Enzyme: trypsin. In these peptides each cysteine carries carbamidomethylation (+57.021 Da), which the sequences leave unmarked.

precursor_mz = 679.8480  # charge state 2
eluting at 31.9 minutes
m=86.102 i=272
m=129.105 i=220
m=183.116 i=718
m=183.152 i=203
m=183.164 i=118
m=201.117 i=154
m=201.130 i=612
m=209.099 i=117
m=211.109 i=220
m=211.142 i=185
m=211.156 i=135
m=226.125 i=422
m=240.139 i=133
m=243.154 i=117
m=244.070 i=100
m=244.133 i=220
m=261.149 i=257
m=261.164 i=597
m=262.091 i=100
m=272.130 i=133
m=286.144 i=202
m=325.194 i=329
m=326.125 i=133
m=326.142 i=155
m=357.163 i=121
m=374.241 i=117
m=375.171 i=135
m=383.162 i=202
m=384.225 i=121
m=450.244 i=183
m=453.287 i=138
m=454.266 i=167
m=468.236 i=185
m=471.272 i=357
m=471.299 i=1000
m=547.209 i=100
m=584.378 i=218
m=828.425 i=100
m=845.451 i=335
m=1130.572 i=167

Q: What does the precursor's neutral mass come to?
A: Evaluating 2 × (m/z − 1.00728) gives 1357.681 Da.

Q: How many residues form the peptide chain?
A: It contains 12 residues.

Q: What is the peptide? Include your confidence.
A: EVDGICTLPINK
ID confidence: 99%
Other contenders: none

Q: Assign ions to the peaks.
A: y1-H2O (129.11), a2 (201.12), b2-H2O (211.11), y2-NH3 (244.13), y2 (261.15), internal DGI (286.14), b3-H2O (326.14), internal ICT-H2O (357.16), y3 (374.24), internal ICT (375.17), b4-H2O (383.16), y4-H2O (453.29), y4-NH3 (454.27), y8-NH3 2+ (471.27), y4 (471.30), y5 (584.38), y7-NH3 (828.43), y7 (845.45), y10 (1130.57)

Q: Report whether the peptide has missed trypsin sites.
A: No.